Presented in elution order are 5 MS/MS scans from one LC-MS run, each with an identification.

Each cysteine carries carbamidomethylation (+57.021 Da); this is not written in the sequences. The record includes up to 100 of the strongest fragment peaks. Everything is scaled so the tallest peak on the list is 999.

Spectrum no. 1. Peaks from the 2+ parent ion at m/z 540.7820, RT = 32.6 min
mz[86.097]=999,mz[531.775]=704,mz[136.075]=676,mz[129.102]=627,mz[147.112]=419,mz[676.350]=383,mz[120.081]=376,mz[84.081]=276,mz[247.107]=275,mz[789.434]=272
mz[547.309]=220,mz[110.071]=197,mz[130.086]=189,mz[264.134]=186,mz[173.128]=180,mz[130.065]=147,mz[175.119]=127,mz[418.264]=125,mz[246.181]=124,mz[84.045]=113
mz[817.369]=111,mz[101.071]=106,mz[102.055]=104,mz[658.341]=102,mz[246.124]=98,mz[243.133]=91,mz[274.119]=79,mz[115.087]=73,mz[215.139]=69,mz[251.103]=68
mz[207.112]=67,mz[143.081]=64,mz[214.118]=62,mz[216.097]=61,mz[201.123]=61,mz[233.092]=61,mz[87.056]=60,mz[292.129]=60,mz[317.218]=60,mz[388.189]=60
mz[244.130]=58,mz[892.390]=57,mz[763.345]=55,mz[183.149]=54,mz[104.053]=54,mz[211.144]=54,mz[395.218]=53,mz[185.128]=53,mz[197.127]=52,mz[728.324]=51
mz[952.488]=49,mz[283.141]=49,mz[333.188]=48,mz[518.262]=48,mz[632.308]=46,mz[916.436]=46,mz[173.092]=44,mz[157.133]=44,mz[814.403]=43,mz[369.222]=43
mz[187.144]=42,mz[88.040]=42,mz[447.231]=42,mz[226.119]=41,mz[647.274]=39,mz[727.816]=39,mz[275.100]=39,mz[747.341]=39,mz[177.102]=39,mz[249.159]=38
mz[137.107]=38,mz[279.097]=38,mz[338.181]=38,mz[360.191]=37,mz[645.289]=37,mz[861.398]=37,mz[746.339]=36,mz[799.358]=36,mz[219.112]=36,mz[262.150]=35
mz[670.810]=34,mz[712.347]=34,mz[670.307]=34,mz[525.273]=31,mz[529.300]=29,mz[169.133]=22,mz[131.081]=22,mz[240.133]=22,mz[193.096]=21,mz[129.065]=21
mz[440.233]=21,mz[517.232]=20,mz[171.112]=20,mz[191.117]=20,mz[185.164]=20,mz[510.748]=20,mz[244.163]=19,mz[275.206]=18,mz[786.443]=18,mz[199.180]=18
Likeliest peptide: QYLEETAVK (0.99)
Ion assignments:
| m/z | ion |
|---|---|
| 147.112 | y1 +K |
| 246.181 | y2 +V |
| 317.218 | y3 +A |
| 418.264 | y4 +T |
| 547.309 | y5 +E |
| 676.350 | y6 +E |
| 789.434 | y7 +L |
| 395.218 | y7++ |
| 952.488 | y8 +Y |
| 292.129 | b2 +QY |
| 129.102 | y1-H2O |
| 130.086 | y1-NH3 |
| 201.123 | y4-NH3++ |
| 529.300 | y5-H2O |
| 658.341 | y6-H2O |
| 274.119 | b2-H2O |
| 275.100 | b2-NH3 |
| 388.189 | b3-NH3 |
| 517.232 | b4-NH3 |
| 645.289 | b5-H2O |
| 746.339 | b6-H2O |
| 817.369 | b7-H2O |
| 916.436 | b8-H2O |
| 101.071 | a1 |
| 264.134 | a2 |
| 531.775 | prec-H2O++ |
| 171.112 | internal-AV |
| 173.092 | internal-TA |
| 215.139 | internal-LE-CO |
| 243.133 | internal-LE |
| 84.045 | imm E-H2O |
| 84.081 | imm K-NH3 |
| 86.097 | imm L/I |
| 102.055 | imm E |
| 136.075 | imm Y |

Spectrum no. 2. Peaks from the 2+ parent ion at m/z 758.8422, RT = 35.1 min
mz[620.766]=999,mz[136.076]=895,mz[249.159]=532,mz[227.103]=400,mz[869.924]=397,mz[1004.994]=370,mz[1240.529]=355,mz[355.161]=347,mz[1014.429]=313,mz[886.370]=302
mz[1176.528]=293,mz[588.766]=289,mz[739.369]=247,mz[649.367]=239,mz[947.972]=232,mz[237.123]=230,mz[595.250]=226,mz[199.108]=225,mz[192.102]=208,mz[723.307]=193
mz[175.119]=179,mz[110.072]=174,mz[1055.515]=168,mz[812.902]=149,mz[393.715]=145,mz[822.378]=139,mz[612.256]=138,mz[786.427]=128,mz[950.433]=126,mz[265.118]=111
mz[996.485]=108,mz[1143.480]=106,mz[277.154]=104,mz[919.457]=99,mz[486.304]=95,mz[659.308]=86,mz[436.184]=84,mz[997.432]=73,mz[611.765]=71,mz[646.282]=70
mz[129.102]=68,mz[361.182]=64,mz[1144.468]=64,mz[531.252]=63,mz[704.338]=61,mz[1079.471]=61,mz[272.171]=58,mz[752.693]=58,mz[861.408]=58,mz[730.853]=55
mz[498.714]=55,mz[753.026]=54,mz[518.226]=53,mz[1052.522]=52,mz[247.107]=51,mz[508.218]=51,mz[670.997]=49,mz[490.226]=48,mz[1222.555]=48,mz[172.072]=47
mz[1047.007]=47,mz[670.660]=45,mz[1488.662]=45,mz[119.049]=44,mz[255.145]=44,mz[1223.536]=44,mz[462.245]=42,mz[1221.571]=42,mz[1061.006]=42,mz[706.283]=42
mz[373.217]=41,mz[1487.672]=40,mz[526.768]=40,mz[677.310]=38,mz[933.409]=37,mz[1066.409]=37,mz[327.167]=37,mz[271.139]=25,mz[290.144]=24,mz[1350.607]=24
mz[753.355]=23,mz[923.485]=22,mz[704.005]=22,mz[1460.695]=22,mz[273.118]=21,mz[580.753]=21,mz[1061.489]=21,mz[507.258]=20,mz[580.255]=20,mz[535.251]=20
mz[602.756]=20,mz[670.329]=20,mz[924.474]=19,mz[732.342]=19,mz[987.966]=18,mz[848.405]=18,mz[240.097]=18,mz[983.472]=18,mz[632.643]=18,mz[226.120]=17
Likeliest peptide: YLPEQYQSM(ox)ADR (0.99)
Ion assignments:
| m/z | ion |
|---|---|
| 175.119 | y1 +R |
| 290.144 | y2 +D |
| 361.182 | y3 +A |
| 508.218 | y4 +M(ox) |
| 595.250 | y5 +S |
| 723.307 | y6 +Q |
| 886.370 | y7 +Y |
| 1014.429 | y8 +Q |
| 1143.480 | y9 +E |
| 1240.529 | y10 +P |
| 620.766 | y10++ |
| 677.310 | y11++ +L |
| 277.154 | b2 +YL |
| 273.118 | y2-NH3 |
| 531.252 | y5-CH4SO |
| 659.308 | y6-CH4SO |
| 706.283 | y6-NH3 |
| 822.378 | y7-CH4SO |
| 498.714 | y8-H2O++ |
| 1079.471 | y9-CH4SO |
| 1176.528 | y10-CH4SO |
| 588.766 | y10-CH4SO++ |
| 611.765 | y10-H2O++ |
| 612.256 | y10-NH3++ |
| 249.159 | a2 |
| 355.161 | internal-PEQ |
| 518.226 | internal-PEQY |
| 646.282 | internal-PEQYQ |
| 136.076 | imm Y |
Likely also present: YTNGVNFPGRDEHHYITPR (3+), giving b2 265.118, y2 272.171, y3 373.217, b4 436.184, y4 486.304, b5 535.251, y5 649.367, y6 786.427, y7 923.485, b9 950.433, y8 1052.522, b11 1221.571, b12 1350.607, b13 1487.672

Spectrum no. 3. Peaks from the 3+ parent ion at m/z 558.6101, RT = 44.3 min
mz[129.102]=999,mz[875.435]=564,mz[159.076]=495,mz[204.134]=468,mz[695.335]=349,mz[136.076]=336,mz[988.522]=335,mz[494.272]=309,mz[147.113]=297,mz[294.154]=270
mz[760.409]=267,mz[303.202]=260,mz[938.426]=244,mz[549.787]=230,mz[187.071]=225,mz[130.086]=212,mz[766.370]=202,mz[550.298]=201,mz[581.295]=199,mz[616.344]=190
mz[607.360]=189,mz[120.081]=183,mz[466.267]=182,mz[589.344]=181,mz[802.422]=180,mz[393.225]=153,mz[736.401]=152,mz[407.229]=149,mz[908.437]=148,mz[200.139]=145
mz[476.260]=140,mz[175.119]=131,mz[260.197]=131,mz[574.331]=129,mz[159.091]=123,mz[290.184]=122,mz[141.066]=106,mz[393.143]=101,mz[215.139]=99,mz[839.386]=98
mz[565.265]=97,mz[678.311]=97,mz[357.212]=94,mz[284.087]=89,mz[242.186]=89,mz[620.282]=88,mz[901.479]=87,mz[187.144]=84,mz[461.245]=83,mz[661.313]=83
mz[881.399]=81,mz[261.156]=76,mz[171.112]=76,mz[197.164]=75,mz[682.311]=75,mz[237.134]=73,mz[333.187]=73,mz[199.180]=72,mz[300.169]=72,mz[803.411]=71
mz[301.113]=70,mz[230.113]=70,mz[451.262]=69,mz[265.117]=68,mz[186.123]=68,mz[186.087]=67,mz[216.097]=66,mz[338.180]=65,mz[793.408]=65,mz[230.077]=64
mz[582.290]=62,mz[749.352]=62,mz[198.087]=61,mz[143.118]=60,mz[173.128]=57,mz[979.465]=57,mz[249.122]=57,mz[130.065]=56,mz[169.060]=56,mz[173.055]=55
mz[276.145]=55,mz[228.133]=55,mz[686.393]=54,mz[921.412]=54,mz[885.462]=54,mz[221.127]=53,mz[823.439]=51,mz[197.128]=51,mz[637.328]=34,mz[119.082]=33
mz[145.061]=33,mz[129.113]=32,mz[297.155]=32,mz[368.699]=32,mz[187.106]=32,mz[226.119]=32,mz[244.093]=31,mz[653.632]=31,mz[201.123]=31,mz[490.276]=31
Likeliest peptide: GVHVTLEGDANDYVGK (0.99)
Ion assignments:
| m/z | ion |
|---|---|
| 147.113 | y1 +K |
| 204.134 | y2 +G |
| 303.202 | y3 +V |
| 466.267 | y4 +Y |
| 581.295 | y5 +D |
| 695.335 | y6 +N |
| 766.370 | y7 +A |
| 881.399 | y8 +D |
| 938.426 | y9 +G |
| 294.154 | b3 +GVH |
| 393.225 | b4 +V |
| 494.272 | b5 +T |
| 607.360 | b6 +L |
| 736.401 | b7 +E |
| 368.699 | b7++ |
| 793.408 | b8 +G |
| 908.437 | b9 +D |
| 979.465 | b10 +A |
| 130.086 | y1-NH3 |
| 186.123 | y2-H2O |
| 187.106 | y2-NH3 |
| 678.311 | y6-NH3 |
| 749.352 | y7-NH3 |
| 921.412 | y9-NH3 |
| 682.311 | y13-NH3++ |
| 276.145 | b3-H2O |
| 476.260 | b5-H2O |
| 589.344 | b6-H2O |
| 129.102 | a2 |
| 145.061 | internal-GD-CO |
| 159.076 | internal-EG-CO |
| 169.060 | internal-EG-H2O |
| 173.055 | internal-GD |
| 173.128 | internal-VT-CO |
| 186.087 | internal-AN |
| 187.071 | internal-EG |
| 187.144 | internal-TL-CO |
| 197.128 | internal-TL-H2O |
| 201.123 | internal-VT |
| 215.139 | internal-TL |
| 230.077 | internal-ND |
| 237.134 | internal-VH |
| 244.093 | internal-GDA |
| 301.113 | internal-DAN |
| 338.180 | internal-HVT |
| 393.143 | internal-NDY |
| 136.076 | imm Y |
Likely also present: KLDWLQGTR (2+), giving y1 175.119, b2 242.186, y3 333.187, b3 357.212, y4 461.245, y5 574.331, y6 760.409, y7 875.435, y8 988.522

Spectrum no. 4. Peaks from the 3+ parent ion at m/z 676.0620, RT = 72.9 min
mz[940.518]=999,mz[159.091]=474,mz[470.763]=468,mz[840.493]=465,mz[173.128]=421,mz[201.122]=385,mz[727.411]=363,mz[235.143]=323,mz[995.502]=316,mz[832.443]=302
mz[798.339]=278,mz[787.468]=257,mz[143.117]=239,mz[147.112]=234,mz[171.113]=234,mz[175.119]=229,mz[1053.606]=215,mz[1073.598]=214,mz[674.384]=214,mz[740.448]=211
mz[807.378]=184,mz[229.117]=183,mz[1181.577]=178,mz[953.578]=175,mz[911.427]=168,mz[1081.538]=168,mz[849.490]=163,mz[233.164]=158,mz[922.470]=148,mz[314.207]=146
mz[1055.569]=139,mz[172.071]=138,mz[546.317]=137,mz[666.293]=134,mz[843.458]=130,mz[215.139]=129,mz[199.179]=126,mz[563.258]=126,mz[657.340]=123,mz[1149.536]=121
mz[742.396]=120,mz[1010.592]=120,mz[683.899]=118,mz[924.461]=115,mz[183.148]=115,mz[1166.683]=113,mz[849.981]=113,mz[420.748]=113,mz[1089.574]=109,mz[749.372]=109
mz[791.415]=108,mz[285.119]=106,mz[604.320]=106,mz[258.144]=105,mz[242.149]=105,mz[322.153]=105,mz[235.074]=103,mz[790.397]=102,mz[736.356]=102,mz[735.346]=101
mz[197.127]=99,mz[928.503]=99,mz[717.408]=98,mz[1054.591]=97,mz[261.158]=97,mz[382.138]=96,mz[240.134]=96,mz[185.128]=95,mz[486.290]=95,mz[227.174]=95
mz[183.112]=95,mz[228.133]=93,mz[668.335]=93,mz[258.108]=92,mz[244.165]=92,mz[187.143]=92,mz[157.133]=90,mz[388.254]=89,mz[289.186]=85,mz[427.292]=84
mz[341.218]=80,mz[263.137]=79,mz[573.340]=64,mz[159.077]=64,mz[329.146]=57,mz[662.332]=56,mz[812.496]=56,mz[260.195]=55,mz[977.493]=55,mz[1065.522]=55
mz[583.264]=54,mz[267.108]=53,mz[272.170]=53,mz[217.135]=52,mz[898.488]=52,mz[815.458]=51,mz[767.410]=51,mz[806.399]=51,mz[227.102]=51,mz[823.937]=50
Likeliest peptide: LRTELNLLGTQLQSAVAAK (0.99)
Ion assignments:
| m/z | ion |
|---|---|
| 147.112 | y1 +K |
| 289.186 | y3 +AA |
| 388.254 | y4 +V |
| 546.317 | y6 +SA |
| 674.384 | y7 +Q |
| 787.468 | y8 +L |
| 1073.598 | y11 +GTQ |
| 727.411 | b6 |
| 840.493 | b7 +L |
| 420.748 | b7++ |
| 953.578 | b8 +L |
| 1010.592 | b9 +G |
| 940.518 | b18++ |
| 201.122 | y2-NH3 |
| 898.488 | y9-NH3 |
| 1055.569 | y11-H2O |
| 812.496 | a7 |
| 240.134 | internal-SAV-H2O |
| 242.149 | internal-AVA |
| 258.144 | internal-SAV |
| 341.218 | internal-LNL |
Likely also present: VAWYDIDTLQK (2+), giving b2 171.113, y6 717.408, y7 832.443, y8 995.502, y9 1181.577

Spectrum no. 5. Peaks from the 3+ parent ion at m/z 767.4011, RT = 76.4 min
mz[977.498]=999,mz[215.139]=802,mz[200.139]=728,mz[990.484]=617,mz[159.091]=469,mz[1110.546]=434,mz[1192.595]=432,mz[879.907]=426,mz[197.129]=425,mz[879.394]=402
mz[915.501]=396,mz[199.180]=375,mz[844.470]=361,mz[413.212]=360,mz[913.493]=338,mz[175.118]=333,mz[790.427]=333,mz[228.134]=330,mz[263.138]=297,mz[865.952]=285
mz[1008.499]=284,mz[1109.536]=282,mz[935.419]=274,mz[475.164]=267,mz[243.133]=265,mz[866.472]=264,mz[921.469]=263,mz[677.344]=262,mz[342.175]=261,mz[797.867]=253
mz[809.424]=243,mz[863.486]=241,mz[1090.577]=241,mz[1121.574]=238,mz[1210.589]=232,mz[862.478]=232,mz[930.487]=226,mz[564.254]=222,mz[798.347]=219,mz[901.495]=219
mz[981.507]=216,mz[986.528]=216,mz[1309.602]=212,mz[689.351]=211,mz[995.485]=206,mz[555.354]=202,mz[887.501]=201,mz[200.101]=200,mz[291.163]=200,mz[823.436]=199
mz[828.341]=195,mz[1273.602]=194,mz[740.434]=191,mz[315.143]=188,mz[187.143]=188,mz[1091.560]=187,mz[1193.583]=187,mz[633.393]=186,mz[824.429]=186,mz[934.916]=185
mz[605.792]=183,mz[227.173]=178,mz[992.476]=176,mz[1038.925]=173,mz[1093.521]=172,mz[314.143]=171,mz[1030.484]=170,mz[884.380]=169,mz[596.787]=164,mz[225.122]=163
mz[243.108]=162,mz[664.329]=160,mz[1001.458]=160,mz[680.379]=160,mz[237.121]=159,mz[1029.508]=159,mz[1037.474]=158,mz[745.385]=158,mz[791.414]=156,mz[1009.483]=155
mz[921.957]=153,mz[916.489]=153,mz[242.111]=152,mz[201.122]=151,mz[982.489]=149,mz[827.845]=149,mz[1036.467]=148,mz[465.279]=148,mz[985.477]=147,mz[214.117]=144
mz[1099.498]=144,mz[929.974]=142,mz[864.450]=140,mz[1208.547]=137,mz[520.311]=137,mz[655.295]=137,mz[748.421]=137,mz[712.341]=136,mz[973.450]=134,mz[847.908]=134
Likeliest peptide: ELAQQIEEETNKFGQPLGIR (0.90)
Ion assignments:
| m/z | ion |
|---|---|
| 175.118 | y1 +R |
| 555.354 | y5 |
| 740.434 | y7 +GQ |
| 887.501 | y8 +F |
| 680.379 | y12++ |
| 809.424 | y14++ +EE |
| 865.952 | y15++ +I |
| 929.974 | y16++ +Q |
| 243.133 | b2 +EL |
| 921.957 | b16++ |
| 921.469 | y16-NH3++ |
| 225.122 | b2-H2O |
| 215.139 | a2 |

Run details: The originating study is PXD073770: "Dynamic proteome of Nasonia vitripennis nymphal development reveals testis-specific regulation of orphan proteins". The sample analysed here came from Nasonia vitripennis. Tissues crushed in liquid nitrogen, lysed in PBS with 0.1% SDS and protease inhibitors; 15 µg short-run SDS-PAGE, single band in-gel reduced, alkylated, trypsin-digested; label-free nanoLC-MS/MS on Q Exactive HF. Proteins were proteolysed with trypsin. The measurements were made on Q Exactive HF.